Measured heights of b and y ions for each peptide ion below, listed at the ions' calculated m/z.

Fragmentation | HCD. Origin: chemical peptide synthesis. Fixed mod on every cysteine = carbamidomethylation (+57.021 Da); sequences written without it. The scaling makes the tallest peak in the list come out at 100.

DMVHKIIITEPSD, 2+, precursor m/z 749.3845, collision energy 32
134.0448 : 1 y1
221.0768 : 17 y2
247.0747 : 4 b2
318.1296 : 100 y3
346.1431 : 1 b3
419.2362 : 1 b7^2+
447.1722 : 2 y4
475.7782 : 1 b8^2+
483.2020 : 10 b4
526.3021 : 1 b9^2+
548.2198 : 1 y5
576.8166 : 1 y10^2+
590.8234 : 2 b10^2+
611.2970 : 10 b5
639.3497 : 2 b11^2+
661.3039 : 1 y6
682.8658 : 1 b12^2+
691.8710 : 1 y12^2+
724.3810 : 15 b6
837.4651 : 13 b7
950.5492 : 9 b8
1015.5670 : 1 y9
1051.5969 : 3 b9
1152.6259 : 2 y10
1180.6394 : 9 b10

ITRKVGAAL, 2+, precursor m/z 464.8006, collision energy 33
132.1019 : 60 y1
203.1390 : 58 y2
215.1390 : 10 b2
274.1761 : 3 y3
299.7054 : 3 b5^2+
328.2161 : 6 b6^2+
331.1976 : 2 y4
357.7347 : 2 y7^2+
363.7347 : 35 b7^2+
371.2401 : 11 b3
399.2532 : 56 b8^2+
408.2585 : 100 y8^2+
430.2660 : 2 y5
499.3351 : 20 b4
558.3610 : 5 y6
598.4035 : 31 b5
655.4250 : 28 b6
714.4621 : 10 y7
726.4621 : 73 b7
797.4992 : 50 b8
815.5098 : 49 y8

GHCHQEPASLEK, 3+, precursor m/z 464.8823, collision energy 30
147.1128 : 28 y1
178.0628 : 11 b3^2+
195.0876 : 32 b2
246.5922 : 7 b4^2+
276.1554 : 11 y2
310.6215 : 61 b5^2+
322.6843 : 40 y6^2+
355.1183 : 14 b3
375.1428 : 62 b6^2+
389.2395 : 6 y3
423.6692 : 9 b7^2+
476.2715 : 21 y4
492.1772 : 24 b4
502.7038 : 18 b9^2+
519.7643 : 4 y9^2+
547.3086 : 16 y5
559.2458 : 6 b10^2+
599.7797 : 21 y10^2+
620.2358 : 9 b5
623.7671 : 2 b11^2+
644.3614 : 100 y6
749.2784 : 20 b6
773.4039 : 11 y7
901.4625 : 5 y8
917.3683 : 1 b8
1004.4003 : 3 b9

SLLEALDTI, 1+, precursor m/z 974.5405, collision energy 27
201.1234 : 19 b2
233.1496 : 6 y2
314.2074 : 24 b3
348.1765 : 3 y3
443.2500 : 40 b4
461.2606 : 4 y4
514.2871 : 100 b5
532.2977 : 6 y5
627.3712 : 31 b6
661.3403 : 5 y6
742.3981 : 20 b7
774.4244 : 5 y7
843.4458 : 22 b8

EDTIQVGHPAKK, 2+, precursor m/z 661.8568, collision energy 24
147.1128 : 30 y1
245.0768 : 4 b2
275.2078 : 10 y2
346.1245 : 42 b3
346.2449 : 3 y3
432.7561 : 9 y8^2+
443.2976 : 81 y4
459.2086 : 22 b4
489.2982 : 15 y9^2+
539.8220 : 100 y10^2+
580.3566 : 17 y5
587.2672 : 21 b5
588.8040 : 15 b11^2+
597.3355 : 22 y11^2+
637.3780 : 95 y6
686.3356 : 21 b6
736.4464 : 67 y7
743.3570 : 3 b7
864.5050 : 88 y8
880.4159 : 53 b8
977.5891 : 16 y9
1048.5059 : 9 b10
1176.6007 : 25 b11

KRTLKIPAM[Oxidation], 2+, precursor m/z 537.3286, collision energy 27
166.0532 : 39 y1
237.0903 : 8 y2
334.1431 : 100 y3
370.7607 : 3 b6^2+
419.2871 : 11 b7^2+
447.2272 : 7 y4
454.8056 : 29 b8^2+
473.2811 : 5 y8^2+
627.4301 : 15 b5
740.5141 : 100 b6
789.4539 : 5 y7
908.6040 : 9 b8

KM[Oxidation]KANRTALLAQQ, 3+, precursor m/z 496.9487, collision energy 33
147.0764 : 100 y1
275.1350 : 3 y2
276.1376 : 3 b2
346.1721 : 1 y3
404.2326 : 1 b3
423.7343 : 1 b7^2+
459.2529 : 6 b8^2+
459.2562 : 6 y4
475.2697 : 1 b4
507.7882 : 2 y9^2+
515.7949 : 33 b9^2+
543.3067 : 1 y10^2+
572.3370 : 59 b10^2+
572.3402 : 59 y5
607.8555 : 60 b11^2+
671.8848 : 26 b12^2+
680.8719 : 2 y12^2+
1030.5826 : 2 b9
1214.7037 : 3 b11

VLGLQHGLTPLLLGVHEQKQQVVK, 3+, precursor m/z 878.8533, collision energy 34
147.1128 : 77 y1
213.1598 : 65 b2
246.1812 : 59 y2
270.1812 : 81 b3
345.2496 : 32 y3
383.2653 : 30 b4
508.7980 : 30 b10^2+
562.3146 : 67 y9^2+
640.3595 : 36 y11^2+
648.3828 : 55 b6
729.4617 : 26 y6
753.4435 : 25 y13^2+
818.4883 : 41 b8
857.5203 : 30 y7
858.5120 : 74 y15^2+
909.0358 : 31 y16^2+
919.5359 : 59 b9
986.5629 : 65 y8
994.0886 : 83 y18^2+
1062.6180 : 54 y19^2+
1123.6218 : 100 y9
1129.6729 : 44 b11
1242.7568 : 57 b12
1279.7117 : 56 y11

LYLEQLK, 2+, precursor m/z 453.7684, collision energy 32
147.1128 : 5 y1
260.1969 : 11 y2
277.1547 : 22 b2
315.6947 : 1 y5^2+
388.2554 : 13 y3
390.2387 : 1 b3
397.2263 : 1 y6^2+
517.2980 : 22 y4
519.2813 : 1 b4
630.3821 : 100 y5
647.3399 : 4 b5
793.4454 : 44 y6

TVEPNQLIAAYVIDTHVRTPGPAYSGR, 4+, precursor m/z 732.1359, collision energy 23
175.1190 : 2 y1
201.1234 : 54 b2
330.1660 : 28 b3
466.9128 : 2 y13^3+
505.2551 : 1 y14^3+
531.2780 : 2 y10^2+
541.2617 : 1 b5
542.9498 : 4 y15^3+
575.9725 : 3 y16^3+
580.8122 : 4 y11^2+
630.3270 : 7 y17^3+
649.3416 : 4 y12^2+
654.0060 : 10 y18^3+
669.3203 : 4 b6
677.6851 : 24 y19^3+
699.8655 : 10 y13^2+
715.3798 : 34 y20^3+
753.0745 : 13 y21^3+
757.3790 : 13 y14^2+
782.4043 : 4 b7
795.7606 : 4 y22^3+
804.3999 : 2 y8
813.9210 : 17 y15^2+
815.4359 : 1 b23^3+
833.7750 : 4 y23^3+
863.4552 : 14 y16^2+
866.1259 : 100 y24^3+
883.4596 : 2 b16^2+
905.4476 : 1 y9
909.1401 : 26 y25^3+
944.9869 : 12 y17^2+
980.5054 : 15 y18^2+
1016.0240 : 29 y19^2+
1037.5626 : 2 b10
1072.5660 : 16 y20^2+
1129.1080 : 6 y21^2+
1193.1373 : 4 y22^2+
1250.1588 : 1 y23^2+